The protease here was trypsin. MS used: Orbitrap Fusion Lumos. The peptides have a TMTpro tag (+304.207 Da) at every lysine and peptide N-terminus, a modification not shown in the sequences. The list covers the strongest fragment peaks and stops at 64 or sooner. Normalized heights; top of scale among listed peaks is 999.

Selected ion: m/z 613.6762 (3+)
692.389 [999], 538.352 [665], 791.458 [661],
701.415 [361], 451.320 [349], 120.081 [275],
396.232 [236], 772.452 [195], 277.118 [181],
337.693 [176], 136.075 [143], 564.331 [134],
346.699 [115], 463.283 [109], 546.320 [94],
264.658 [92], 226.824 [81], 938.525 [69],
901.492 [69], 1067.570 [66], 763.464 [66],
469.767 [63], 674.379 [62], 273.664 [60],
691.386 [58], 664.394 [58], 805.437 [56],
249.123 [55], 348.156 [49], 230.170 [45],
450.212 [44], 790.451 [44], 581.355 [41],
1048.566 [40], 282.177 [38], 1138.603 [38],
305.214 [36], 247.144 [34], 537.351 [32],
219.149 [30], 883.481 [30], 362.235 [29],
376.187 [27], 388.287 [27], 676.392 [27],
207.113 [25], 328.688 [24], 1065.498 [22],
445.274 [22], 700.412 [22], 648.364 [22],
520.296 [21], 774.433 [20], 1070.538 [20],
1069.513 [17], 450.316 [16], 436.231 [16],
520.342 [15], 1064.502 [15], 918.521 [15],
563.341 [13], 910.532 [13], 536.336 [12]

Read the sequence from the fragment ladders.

The 3+ precursor at m/z 613.6762 corresponds to a neutral mass of 1838.007 Da.

Reading from the C-terminal end, the y series starts at water plus a proton (19.018):
y1 451.320: +432.302 = K(+304.21)
y2 538.352: +87.032 = S
y3 701.415: +163.063 = Y
y4 772.452: +71.037 = A
y5 901.492: +129.040 = E
y6 1048.566: +147.074 = F
Difference between MH+ and the last y ion: 790.45 = an unread stretch

b ions: N-terminus first, starting mass one proton (1.007):
b1 362.235: +361.228 = G with the terminal +304.21
b2 463.283: +101.048 = T
b3 564.331: +101.048 = T
b4 692.389: +128.058 = Q
b5 791.458: +99.069 = V
b6 938.525: +147.067 = F
b7 1067.570: +129.045 = E
b8 1138.603: +71.033 = A
How far from the last b ion to MH+ minus water? 682.40 = an unread stretch

Answer: the peptide is GTTQVFEAYSK, with calculated mass 1838.007 Da.

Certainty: 99%
Ion assignments: imm. F at 120.08; imm. Y at 136.08; internal-VF-CO at 219.15; internal-VF at 247.14; internal-FE-CO at 249.12; internal-FE at 277.12; cleaved tag at 305.21; internal-FEA at 348.16; b1 at 362.24; internal-VFE at 376.19; b2-H2O at 445.27; y1 at 451.32; b2 at 463.28; y2-H2O at 520.34; a3 at 536.34; y2 at 538.35; b3-H2O at 546.32; b3 at 564.33; a4 at 664.39; b4-H2O at 674.38; b4 at 692.39; y3 at 701.42; a5 at 763.46; y4 at 772.45; b5-NH3 at 774.43; b5 at 791.46; y5-H2O at 883.48; y5 at 901.49; a6 at 910.53; b6 at 938.53; y6 at 1048.57; b7 at 1067.57; b8 at 1138.60